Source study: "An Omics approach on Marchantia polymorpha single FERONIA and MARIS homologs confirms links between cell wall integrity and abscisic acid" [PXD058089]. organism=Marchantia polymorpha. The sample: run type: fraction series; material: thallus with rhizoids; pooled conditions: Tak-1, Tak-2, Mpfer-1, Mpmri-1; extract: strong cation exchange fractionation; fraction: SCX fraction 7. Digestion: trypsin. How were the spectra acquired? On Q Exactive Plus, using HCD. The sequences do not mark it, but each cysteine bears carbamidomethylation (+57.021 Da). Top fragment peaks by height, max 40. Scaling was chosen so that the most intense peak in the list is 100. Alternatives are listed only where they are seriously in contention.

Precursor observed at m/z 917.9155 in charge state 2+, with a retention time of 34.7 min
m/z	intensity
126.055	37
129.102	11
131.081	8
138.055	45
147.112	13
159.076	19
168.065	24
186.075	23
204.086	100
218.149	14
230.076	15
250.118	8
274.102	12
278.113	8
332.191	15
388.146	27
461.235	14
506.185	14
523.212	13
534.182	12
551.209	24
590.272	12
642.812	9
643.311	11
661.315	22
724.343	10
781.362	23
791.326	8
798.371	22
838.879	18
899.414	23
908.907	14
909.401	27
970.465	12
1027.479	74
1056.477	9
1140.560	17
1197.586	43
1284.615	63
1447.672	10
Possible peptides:
* SADNYSGLGATHAEENAK - confident
Formula: C75H115N23O31 | Monoisotopic mass: 1833.8129 Da | Error: +1.9 ppm | Intensity explained: 71% | Bonds covered: 16 of 17 | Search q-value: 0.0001 | Source protein: Uncharacterized protein (AXG93_1052s1320, A0A176VU33) | Neutral mass: 1833.816 Da | Residues the ladder does not order: S1-A2
Peak labels:
* 1027.479 = y10
* 1284.615 = y13
* 1197.586 = y12
* 909.401 = precursor-NH3 2+
* 388.146 = b4
* 551.209 = b5
* 899.414 = y8
* 781.362 = y15 2+
* 661.315 = y6
* 798.371 = y7
* 159.076 = b2
* 838.879 = y16 2+
* 1140.560 = y11
* 332.191 = y3
* 230.076 = internal-DN
* 461.235 = y4
* 908.907 = precursor-H2O 2+
* 218.149 = y2
* 147.112 = y1
* 523.212 = a5
* 590.272 = y5
* 274.102 = b3
* 534.182 = b5-NH3
* 970.465 = y9
* 129.102 = y1-H2O
* 643.311 = y13 2+ iso1
* 1447.672 = y14
* 724.343 = y14 2+
* 642.812 = y13 2+
* 131.081 = a2
* 278.113 = internal-NY
* 791.326 = b8-NH3
* 250.118 = internal-NY-CO